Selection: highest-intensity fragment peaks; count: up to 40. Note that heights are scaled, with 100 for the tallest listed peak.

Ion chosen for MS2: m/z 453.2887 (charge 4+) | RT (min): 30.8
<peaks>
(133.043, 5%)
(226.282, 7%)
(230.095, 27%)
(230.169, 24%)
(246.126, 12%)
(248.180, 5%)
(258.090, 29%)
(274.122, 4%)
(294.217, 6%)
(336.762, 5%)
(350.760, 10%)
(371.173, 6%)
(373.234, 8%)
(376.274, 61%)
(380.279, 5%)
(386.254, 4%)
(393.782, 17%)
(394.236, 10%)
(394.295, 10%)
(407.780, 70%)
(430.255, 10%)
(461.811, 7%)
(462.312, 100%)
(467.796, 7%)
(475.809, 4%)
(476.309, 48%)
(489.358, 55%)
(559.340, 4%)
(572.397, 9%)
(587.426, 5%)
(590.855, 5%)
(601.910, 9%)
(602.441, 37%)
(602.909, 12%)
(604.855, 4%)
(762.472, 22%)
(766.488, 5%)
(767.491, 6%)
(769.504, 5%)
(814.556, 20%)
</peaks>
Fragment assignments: imm(C(cam)) = 133.043 | internal PC(+57.02)-28 = 230.095 | intact tag = 230.169 | internal C(+57.02)I-28 = 246.126 | internal PC(+57.02) = 258.090 | internal C(+57.02)I = 274.122 | b1^2+ = 294.217 | b2^2+ = 350.760 | internal PC(+57.02)I = 371.173 | y1 = 376.274 | b3^2+ = 407.780 | b4-17^2+ = 467.796 | b4^2+ = 476.309 | y2 = 489.358 | b1 = 587.426 | y3 = 602.441 | b6^2+ = 604.855 | y4 = 762.472 | b3 = 814.556
Candidate: (+229.16)-K(+229.16)LNHPC(+57.02)IIK(+229.16) (confident)
Monoisotopic mass: 1809.1267 Da
Matched intensity: 65%
Backbone bonds with an ion: 8 of 8
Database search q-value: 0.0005
Protein match: Serine/threonine-protein kinase Chk2 (CHEK2, O96017)
Measured neutral mass: 1809.126 Da

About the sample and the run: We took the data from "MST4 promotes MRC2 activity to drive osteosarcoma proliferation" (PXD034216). The sample was obtained from Homo sapiens. Sample details: strain: SaOS-2; material: osteosarcoma cells; tmt mix: MST4 overexpression and empty vector control, three replicates each. The digestion used trypsin. Acquired on Orbitrap Fusion with HCD.